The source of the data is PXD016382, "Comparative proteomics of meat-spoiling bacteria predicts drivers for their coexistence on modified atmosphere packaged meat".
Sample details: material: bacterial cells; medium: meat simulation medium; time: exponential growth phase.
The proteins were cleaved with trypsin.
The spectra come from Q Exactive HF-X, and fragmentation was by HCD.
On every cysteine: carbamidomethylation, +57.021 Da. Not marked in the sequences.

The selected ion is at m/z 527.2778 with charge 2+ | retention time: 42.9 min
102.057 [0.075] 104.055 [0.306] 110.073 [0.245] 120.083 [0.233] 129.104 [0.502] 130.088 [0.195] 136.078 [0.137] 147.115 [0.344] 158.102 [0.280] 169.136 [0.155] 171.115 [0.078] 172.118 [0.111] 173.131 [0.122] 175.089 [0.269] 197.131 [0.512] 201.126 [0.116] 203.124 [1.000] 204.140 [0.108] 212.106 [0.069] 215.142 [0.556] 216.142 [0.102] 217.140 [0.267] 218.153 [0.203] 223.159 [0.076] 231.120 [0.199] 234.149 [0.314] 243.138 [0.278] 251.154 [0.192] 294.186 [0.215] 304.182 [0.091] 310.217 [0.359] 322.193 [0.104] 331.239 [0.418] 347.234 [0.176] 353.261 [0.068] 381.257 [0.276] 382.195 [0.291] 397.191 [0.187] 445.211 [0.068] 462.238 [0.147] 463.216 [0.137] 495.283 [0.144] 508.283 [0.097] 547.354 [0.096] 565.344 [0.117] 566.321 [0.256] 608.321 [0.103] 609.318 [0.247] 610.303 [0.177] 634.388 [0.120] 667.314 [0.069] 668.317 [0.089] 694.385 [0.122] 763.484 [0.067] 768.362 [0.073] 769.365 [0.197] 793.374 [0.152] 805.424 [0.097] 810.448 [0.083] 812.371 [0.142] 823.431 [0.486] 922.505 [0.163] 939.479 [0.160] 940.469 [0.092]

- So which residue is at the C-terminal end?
  Lysine (K).

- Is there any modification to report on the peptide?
  No modification to report.

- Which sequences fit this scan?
  MVEETGIFK, 99%

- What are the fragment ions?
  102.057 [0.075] [imm(E)] 104.055 [0.306] [imm(M)] 110.073 [0.245] [?] 120.083 [0.233] [imm(F)] 129.104 [0.502] [y1-18] 130.088 [0.195] [y1-17] 136.078 [0.137] [?] 147.115 [0.344] [y1] 158.102 [0.280] [?] 169.136 [0.155] [?] 171.115 [0.078] [?] 172.118 [0.111] [?] 173.131 [0.122] [?] 175.089 [0.269] [?] 197.131 [0.512] [?] 201.126 [0.116] [?] 203.124 [1.000] [a2] 204.140 [0.108] [?] 212.106 [0.069] [?] 215.142 [0.556] [?] 216.142 [0.102] [?] 217.140 [0.267] [?] 218.153 [0.203] [?] 223.159 [0.076] [?] 231.120 [0.199] [b2] 234.149 [0.314] [?] 243.138 [0.278] [?] 251.154 [0.192] [?] 294.186 [0.215] [y2] 304.182 [0.091] [?] 310.217 [0.359] [?] 322.193 [0.104] [?] 331.239 [0.418] [?] 347.234 [0.176] [?] 353.261 [0.068] [?] 381.257 [0.276] [?] 382.195 [0.291] [?] 397.191 [0.187] [?] 445.211 [0.068] [?] 462.238 [0.147] [?] 463.216 [0.137] [?] 495.283 [0.144] [?] 508.283 [0.097] [?] 547.354 [0.096] [?] 565.344 [0.117] [y5] 566.321 [0.256] [?] 608.321 [0.103] [?] 609.318 [0.247] [?] 610.303 [0.177] [?] 634.388 [0.120] [?] 667.314 [0.069] [?] 668.317 [0.089] [?] 694.385 [0.122] [y6] 763.484 [0.067] [?] 768.362 [0.073] [?] 769.365 [0.197] [?] 793.374 [0.152] [?] 805.424 [0.097] [y7-18] 810.448 [0.083] [?] 812.371 [0.142] [?] 823.431 [0.486] [y7] 922.505 [0.163] [y8] 939.479 [0.160] [?] 940.469 [0.092] [?]